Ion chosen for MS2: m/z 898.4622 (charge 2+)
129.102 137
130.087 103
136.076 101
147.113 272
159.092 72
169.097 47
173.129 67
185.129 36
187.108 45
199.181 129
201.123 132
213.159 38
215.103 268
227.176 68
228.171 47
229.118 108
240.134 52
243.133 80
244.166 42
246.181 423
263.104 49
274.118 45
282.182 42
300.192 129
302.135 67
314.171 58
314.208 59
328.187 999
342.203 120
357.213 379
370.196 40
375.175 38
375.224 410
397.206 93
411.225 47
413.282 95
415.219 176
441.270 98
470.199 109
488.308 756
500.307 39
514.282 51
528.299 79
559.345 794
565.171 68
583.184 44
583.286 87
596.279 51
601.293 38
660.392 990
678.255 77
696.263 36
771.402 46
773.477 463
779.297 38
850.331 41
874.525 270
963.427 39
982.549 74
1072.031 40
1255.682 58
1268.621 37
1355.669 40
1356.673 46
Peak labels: 147.113 y1 | 246.181 y2 | 375.224 y3 | 488.308 y4 | 559.345 y5 | 660.392 y6 | 773.477 y7 | 874.525 y8 | 1268.621 y11 | 215.103 b2 | 328.187 b3 | 441.270 b4 | 528.299 b5 | 771.402 b7 | 129.102 y1-H2O | 130.087 y1-NH3 | 228.171 y2-H2O | 357.213 y3-H2O | 187.108 a2 | 300.192 a3 | 500.307 a5 | 173.129 int IS-CO | 185.129 int AL | 199.181 int II-CO | 201.123 int IS | 227.176 int II | 229.118 int DI | 243.133 int LE | 274.118 int SW | 314.171 int ALE | 314.208 int IIS | 342.203 int DII | 415.219 int TALE | 159.092 Imm-W
Plausible peptides:
1. VDIISWGC[+47.9847]TITALEVK	90%
PTMs: trioxidation on C8 | Molecular formula: C79H130N18O27S | Monoisotopic mass: 1794.9074 Da | Error: +1.4 ppm | Intensity explained: 82% | Bond coverage: 13 of 15 | Taxon: Bos taurus | Precursor neutral mass: 1794.910 Da

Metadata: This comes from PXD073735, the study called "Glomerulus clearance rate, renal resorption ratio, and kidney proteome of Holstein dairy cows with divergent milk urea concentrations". The material is from Bos taurus. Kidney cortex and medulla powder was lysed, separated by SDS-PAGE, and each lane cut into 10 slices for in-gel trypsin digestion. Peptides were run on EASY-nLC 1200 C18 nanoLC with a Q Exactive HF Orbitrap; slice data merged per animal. The sample: strain: German Holstein; material: kidney cortex and medulla; medium: total mixed ration, 15% crude protein. Digestion: trypsin. MS/MS acquired on Q Exactive HF.